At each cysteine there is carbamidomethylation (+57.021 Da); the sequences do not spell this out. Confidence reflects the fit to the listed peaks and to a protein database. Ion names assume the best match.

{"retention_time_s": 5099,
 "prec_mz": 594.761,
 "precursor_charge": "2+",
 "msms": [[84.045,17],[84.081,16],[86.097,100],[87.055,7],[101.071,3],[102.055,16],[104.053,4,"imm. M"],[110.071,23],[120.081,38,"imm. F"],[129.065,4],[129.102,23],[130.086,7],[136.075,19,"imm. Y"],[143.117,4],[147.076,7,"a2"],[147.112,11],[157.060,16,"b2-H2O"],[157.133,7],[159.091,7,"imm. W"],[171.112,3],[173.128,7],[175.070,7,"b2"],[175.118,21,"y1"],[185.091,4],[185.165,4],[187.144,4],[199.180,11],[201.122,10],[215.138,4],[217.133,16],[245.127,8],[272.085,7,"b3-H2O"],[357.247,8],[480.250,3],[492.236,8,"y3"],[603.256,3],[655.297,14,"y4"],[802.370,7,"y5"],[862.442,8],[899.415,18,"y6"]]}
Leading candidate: SSDPFYWMR
ID confidence: 99%
Mods: none | Chemical formula: C55H73N13O15S | Calculated mass: 1187.5070 Da | Matched intensity: 34% | Bonds covered: 6 of 8 | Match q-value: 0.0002 | Protein: Translocon Sec61/SecY plug domain-containing protein (PANT1444_LOCUS4137, A0A7S0E7Q3) | Residues: 77-85 | Precursor neutral mass: 1187.507 Da | Order not fixed by the main ion series: W7-M8

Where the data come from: This one is from Phaeocystis antarctica. The study examines how the Antarctic haptophyte Phaeocystis antarctica responds to a matrix of iron and vitamin B12 conditions, testing whether it requires B12. Cultures were analysed by label-free shotgun proteomics with proteogenomics, which detected a B12-independent methionine synthase fusion protein (MetE-fusion). The peptides result from digestion with trypsin. Instrument of acquisition: Q Exactive.